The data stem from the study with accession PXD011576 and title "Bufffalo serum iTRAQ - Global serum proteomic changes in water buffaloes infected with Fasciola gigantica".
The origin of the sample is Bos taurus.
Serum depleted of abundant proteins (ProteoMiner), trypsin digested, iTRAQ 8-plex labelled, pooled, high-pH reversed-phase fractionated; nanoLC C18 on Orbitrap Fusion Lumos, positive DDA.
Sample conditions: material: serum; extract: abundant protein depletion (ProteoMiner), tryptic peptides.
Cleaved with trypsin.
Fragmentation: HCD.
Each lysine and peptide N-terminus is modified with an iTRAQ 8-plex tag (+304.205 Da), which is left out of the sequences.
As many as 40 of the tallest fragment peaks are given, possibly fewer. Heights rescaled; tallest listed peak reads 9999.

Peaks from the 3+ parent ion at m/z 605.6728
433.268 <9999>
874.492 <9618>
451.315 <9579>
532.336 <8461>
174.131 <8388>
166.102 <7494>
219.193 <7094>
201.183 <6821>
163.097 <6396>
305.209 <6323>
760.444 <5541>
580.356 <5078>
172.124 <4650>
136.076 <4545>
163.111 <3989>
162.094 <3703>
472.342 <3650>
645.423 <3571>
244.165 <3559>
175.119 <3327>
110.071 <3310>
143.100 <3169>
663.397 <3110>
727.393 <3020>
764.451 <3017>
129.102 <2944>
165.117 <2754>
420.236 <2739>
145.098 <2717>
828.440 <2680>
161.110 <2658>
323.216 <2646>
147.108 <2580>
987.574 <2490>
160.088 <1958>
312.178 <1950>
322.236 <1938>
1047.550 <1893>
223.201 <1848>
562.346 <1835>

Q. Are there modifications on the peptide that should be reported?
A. Yes, the peptide has oxidation on M8.

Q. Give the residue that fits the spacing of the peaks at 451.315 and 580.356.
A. The two peaks differ by 129.041; this matches glutamate (E), residue mass 129.043.

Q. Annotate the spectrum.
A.
mz,ion
451.315,y1
580.356,y2
727.393,y3
828.440,y4
433.268,b1
532.336,b2
645.423,b3
760.444,b4
874.492,b5
987.574,b6
562.346,y2-18
663.397,y3-64
305.209,whole tag

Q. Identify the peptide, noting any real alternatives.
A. QVLDNLTM[Oxidation]EK - 0.99